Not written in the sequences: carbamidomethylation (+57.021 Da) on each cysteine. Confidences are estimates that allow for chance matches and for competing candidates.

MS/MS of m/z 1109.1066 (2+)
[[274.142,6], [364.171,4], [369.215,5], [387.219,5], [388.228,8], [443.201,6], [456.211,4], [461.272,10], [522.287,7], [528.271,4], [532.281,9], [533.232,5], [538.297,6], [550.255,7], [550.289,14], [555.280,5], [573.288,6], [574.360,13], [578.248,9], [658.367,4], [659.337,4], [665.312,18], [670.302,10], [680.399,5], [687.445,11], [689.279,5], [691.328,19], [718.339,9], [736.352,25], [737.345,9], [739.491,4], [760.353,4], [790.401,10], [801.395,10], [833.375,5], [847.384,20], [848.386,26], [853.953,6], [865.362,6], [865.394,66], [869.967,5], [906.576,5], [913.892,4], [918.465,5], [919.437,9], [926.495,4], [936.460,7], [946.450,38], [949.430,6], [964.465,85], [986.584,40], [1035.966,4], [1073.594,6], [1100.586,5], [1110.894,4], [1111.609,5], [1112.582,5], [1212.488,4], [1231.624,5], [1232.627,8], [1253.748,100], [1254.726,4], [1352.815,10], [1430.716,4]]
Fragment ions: y4 = 461.272, y5 = 574.360, y6 = 687.445, y9 = 986.584, y12 = 1253.748, y13 = 1352.815, b3 = 274.142, b4 = 387.219, b5 = 550.289, b6 = 665.312, b7 = 736.352, b8 = 865.394, b9 = 964.465, b12 = 1231.624, b4-18 = 369.215, b5-18 = 532.281, b7-18 = 718.339, b8-18 = 847.384, b9-18 = 946.450, precursor-17^2+ = 1100.586, b12 13C = 1232.627
Assignment: SSVLYDAEVPGIPTTLILSNK 99%
PTMs: none | Molecular formula: C100H165N23O33 | Calculated mass: 2216.1940 Da | Mass error: +2.1 ppm | Matched intensity: 64% | Bonds covered: 11 of 20 | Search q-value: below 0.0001 | Neutral mass: 2216.199 Da

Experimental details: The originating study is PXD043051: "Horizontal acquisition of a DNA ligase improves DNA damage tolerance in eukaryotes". The sample under study is from Adineta vaga. The sample: material: whole animal soluble protein extract. enzyme=trypsin. Instrument = timsTOF Pro.